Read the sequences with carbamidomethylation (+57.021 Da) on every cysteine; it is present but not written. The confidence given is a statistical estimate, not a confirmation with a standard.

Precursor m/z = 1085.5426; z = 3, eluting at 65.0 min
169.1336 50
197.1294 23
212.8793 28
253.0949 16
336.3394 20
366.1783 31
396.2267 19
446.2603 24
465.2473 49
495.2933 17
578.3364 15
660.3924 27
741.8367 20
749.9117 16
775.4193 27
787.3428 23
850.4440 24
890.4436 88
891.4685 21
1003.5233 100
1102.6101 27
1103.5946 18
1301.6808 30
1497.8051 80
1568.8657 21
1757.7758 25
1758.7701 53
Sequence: DHLVISNASCTTNCLAPVAQVLN(deam)DTIGIEK (0.99)
PTMs: deamidation on N23; Species: Brucella abortus; Precursor neutral mass: 3253.606 Da; Residues whose order the peaks leave open: D1-H2, S6-A8, S9-C14, P17-V18, A19-Q20, T25-I26, G27-K30
Peaks accounted for:
ion	m/z
y4	446.26
y6	660.39
y7	775.42
y8	890.44
y9	1003.52
y10	1102.61
y12	1301.68
y14	1497.81
y15	1568.87
b2	253.09
b3	366.18
b4	465.25
b5	578.34
b8	850.44
b14++	787.34
b16	1757.78
int. PV-CO	169.13
int. PV	197.13
int. PVAQ	396.23
int. PVAQV	495.29
b16 M+1	1758.77

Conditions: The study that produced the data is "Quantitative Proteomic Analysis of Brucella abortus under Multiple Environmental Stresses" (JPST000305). The biological source of the sample is Brucella abortus. Experimental condition: strain: 104-M; material: cells. Protease for the digest: trypsin. The peptides were measured on Q Exactive.